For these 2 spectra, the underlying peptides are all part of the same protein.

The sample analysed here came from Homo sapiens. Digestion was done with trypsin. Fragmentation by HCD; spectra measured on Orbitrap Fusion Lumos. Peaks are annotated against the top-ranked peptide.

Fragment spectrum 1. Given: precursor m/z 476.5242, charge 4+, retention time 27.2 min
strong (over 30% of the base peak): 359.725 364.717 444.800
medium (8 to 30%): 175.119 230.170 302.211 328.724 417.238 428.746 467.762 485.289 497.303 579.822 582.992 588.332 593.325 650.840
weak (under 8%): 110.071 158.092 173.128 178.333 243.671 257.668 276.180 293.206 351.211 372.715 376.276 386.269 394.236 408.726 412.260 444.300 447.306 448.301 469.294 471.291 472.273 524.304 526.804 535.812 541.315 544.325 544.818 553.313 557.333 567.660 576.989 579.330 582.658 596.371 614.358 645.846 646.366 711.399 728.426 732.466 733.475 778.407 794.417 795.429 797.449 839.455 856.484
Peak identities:
| m/z | ion |
|---|---|
| 364.717 | b4^2 |
| 359.725 | y4^2 |
| 302.211 | y3^2 |
| 230.170 | cleaved tag |
| 428.746 | b5^2 |
| 593.325 | b8^2 |
| 175.119 | y1 |
| 467.762 | y6^2 |
| 417.238 | y5^2 |
| 588.332 | y8^2 |
| 497.303 | b2-NH3 |
| 650.840 | b9^2 |
| 579.822 | y8-NH3^2 |
| 485.289 | b6^2 |
| 524.304 | y7^2 |
| 711.399 | b4-NH3 |
| 839.455 | b5-NH3 |
| 576.989 | b11^3 |
| 553.313 | b10^3 |
| 728.426 | b4 |
| 579.330 | y8-H2O^2 |
| 386.269 | b1 |
| 596.371 | b3-NH3 |
| 645.846 | y9^2 |
| 158.092 | y1-NH3 |
| 257.668 | b2^2 |
| 856.484 | b5 |
| 535.812 | b7^2 |
| 472.273 | prec-NH3^4 |
| 351.211 | y4-NH3^2 |
| 526.804 | b7-H2O^2 |
| 408.726 | y5-NH3^2 |
Call: [TMT6plex]-RQVDQLTN[Deamidated]DK[TMT6plex]AR
Certainty: 0.99

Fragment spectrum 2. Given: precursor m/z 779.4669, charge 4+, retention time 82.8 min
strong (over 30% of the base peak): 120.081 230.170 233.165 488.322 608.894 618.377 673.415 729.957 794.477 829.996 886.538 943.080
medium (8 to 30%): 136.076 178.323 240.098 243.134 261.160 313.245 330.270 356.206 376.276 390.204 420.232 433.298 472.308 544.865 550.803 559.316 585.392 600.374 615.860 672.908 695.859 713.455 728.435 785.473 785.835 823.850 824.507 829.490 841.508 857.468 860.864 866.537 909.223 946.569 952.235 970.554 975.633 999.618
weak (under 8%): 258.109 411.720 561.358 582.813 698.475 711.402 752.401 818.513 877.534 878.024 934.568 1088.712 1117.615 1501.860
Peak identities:
| m/z | ion |
|---|---|
| 886.538 | y12^2 |
| 829.996 | y11^2 |
| 943.080 | y13^2 |
| 230.170 | cleaved tag |
| 233.165 | a2 |
| 794.477 | y10^2 |
| 729.957 | y9^2 |
| 673.415 | y8^2 |
| 120.081 | immonium F |
| 618.377 | y4 |
| 608.894 | y7^2 |
| 488.322 | y5^2 |
| 261.160 | b2 |
| 600.374 | y7-NH3^2 |
| 952.235 | y19^3 |
| 433.298 | y2 |
| 823.850 | y16^3 |
| 999.618 | y14^2 |
| 544.865 | y6^2 |
| 909.223 | y18^3 |
| 866.537 | y17^3 |
| 559.316 | b7^2 |
| 240.098 | internal-EQ-H2O |
| 975.633 | y5 |
| 550.803 | b7-NH3^2 |
| 472.308 | internal-NK[TMT6plex] |
| 615.860 | b8^2 |
| 376.276 | y1 |
| 390.204 | b3 |
| 785.835 | y15^3 |
| 713.455 | internal-QNK[TMT6plex]I |
| 585.392 | internal-NK[TMT6plex]I |
| 243.134 | internal-LE |
| 785.473 | y10-H2O^2 |
| 878.024 | y12-NH3^2 |
| 258.109 | internal-EQ |
| 698.475 | internal-NK[TMT6plex]IL |
| 877.534 | y12-H2O^2 |
| 1088.712 | y6 |
| 1117.615 | b7 |
| 934.568 | y13-NH3^2 |
| 561.358 | y3 |
Call: FLEQQNK[TMT6plex]ILLAELEQLK[TMT6plex]GQGK[TMT6plex]
Certainty: 0.99

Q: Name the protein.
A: Vimentin (VIM, P08670).

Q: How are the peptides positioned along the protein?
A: FLEQQNKILLAELEQLKGQGK (123-143), RQVDQLTNDKAR (159-170).

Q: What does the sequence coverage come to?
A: Of the 466 residues in the protein, the peptides cover 33, or 7%.